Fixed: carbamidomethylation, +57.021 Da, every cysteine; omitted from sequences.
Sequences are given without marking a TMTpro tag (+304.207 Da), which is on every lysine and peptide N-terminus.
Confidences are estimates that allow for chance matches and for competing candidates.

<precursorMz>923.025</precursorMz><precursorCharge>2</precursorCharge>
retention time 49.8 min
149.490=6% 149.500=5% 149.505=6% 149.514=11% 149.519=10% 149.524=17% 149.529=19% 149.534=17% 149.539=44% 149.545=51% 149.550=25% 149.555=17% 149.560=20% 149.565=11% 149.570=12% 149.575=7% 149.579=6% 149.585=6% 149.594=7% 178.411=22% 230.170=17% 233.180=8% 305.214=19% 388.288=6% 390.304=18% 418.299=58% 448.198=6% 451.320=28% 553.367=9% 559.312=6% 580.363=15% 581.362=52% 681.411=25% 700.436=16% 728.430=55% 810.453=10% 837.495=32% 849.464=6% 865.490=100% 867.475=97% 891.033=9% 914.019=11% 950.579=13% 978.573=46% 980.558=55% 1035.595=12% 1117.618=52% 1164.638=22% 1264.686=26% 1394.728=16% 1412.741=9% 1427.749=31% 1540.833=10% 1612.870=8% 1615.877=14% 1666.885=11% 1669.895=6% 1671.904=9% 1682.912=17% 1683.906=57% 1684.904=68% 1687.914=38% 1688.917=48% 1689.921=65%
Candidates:
* LYFHIGETEK	99%
Modifications: only the fixed ones; Molecular formula: C74[13C]14H135N15[15N]4O23; Calculated mass: 1844.0329 Da; Bond coverage: 9 of 9; Termini: one end was not made by the enzyme; Order not fixed by the main ion series: none
Labelled peaks:
ion	m/z
y_1	451.320
y_2	580.363
y_3	681.411
y_4	810.453
y_5	867.475
y_6	980.558
y_7	1117.618
y_7^2+	559.312
y_8	1264.686
y_9	1427.749
b_1	418.299
b_2	581.362
b_3	728.430
b_4	865.490
b_5	978.573
b_6	1035.595
b_7	1164.638
b_9	1394.728
y_5-H2O	849.464
a_1	390.304
a_2	553.367
a_3	700.436
a_4	837.495
a_5	950.579
parent-H2O^2+	914.019
internal YFH	448.198
cleaved tag	305.214

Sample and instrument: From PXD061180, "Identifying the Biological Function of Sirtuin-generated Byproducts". The biological material was derived from Homo sapiens. The sample was digested using trypsin. Mass spectrometer: Orbitrap Fusion Lumos. Fragmentation method: HCD.